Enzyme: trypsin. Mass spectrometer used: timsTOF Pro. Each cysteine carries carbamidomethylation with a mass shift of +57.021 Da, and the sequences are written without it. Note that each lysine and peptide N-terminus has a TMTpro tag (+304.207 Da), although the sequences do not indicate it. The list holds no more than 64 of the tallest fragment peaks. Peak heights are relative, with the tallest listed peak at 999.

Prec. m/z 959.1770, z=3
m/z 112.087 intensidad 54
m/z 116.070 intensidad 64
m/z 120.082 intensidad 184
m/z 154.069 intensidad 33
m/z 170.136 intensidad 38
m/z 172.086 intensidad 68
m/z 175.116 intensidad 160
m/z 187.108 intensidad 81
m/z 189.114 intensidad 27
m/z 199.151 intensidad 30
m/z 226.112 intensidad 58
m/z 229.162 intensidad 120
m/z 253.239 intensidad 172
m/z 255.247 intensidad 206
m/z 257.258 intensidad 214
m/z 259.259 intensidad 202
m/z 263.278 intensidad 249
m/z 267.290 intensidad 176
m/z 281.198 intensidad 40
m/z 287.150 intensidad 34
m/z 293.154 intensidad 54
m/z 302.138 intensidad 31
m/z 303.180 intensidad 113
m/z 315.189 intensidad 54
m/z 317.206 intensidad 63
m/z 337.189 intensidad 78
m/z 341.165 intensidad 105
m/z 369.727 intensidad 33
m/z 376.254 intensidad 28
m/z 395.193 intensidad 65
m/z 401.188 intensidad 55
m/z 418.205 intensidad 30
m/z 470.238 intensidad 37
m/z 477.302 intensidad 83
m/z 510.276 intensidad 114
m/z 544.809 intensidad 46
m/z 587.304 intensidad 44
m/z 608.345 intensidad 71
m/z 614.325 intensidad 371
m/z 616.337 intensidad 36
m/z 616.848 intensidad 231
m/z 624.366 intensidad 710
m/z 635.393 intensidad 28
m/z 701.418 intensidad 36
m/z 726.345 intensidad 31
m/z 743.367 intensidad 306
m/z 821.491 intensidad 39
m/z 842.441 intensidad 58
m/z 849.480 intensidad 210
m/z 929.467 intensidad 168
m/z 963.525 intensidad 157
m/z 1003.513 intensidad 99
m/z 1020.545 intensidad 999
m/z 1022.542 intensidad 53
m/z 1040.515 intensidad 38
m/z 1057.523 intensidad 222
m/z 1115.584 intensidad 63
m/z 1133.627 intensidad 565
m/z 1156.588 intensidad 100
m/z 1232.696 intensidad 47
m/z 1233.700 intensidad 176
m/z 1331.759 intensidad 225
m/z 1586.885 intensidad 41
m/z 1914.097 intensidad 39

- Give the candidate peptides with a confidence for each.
  ATFPQNGLVVSSVDVQSVEPVDQR (secure)

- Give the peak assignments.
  {"b7": 1020.55, "b3": 624.37, "b8": 1133.63, "y5": 614.33, "y6": 743.37, "b10": 1331.76, "y9": 1057.52, "b5": 849.48, "immonium F": 120.08, "y8": 929.47, "y1": 175.12, "b6": 963.53, "y2": 303.18, "y10": 1156.59, "b7-NH3": 1003.51, "b2": 477.30, "internal VS": 187.11, "y7": 842.44, "immonium R-NH3": 112.09, "b9": 1232.70, "b13-H2O": 1586.89, "y9-NH3": 1040.52, "y6-NH3": 726.35, "y3": 418.21, "b1": 376.25}